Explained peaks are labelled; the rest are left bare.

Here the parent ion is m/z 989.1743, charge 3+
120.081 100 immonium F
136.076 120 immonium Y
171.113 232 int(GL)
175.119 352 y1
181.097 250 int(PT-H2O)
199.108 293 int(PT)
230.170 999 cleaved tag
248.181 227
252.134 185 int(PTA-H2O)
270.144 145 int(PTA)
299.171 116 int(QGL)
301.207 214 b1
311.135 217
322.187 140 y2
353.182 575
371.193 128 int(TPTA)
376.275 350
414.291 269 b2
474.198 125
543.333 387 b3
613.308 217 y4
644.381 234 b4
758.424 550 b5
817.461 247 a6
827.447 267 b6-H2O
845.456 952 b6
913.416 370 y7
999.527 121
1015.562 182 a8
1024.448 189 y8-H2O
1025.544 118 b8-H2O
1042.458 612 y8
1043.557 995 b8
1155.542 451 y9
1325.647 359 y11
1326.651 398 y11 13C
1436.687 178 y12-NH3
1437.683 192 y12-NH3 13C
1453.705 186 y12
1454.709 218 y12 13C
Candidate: [+229.1629]-ALETNSPTPTATVQGLIEGNEYQFR - very high
Modified residues: a TMT 6/10/11-plex tag on the N-terminus
Explained intensity: 87%
Bond coverage: 15 of 24
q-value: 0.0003
Protein match: Bent, isoform F (bt, D1YSG0)
Position in protein: 4633-4657
Species: Drosophila melanogaster
Order not shown by the fragments: P7-T8, P9-V13, G15-L16, G19-E21, Y22-Q23

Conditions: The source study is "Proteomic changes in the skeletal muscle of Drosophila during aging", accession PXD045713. The origin of the sample is Drosophila melanogaster. Recorded for this sample: run type: fraction series; strain: w1118; material: thorax (skeletal muscle), male; mixed conditions: age 1 week and 8 weeks; fraction: 13. Protein cleavage by trypsin. The peptide ions were fragmented by HCD; the mass spectrometer was Orbitrap Fusion.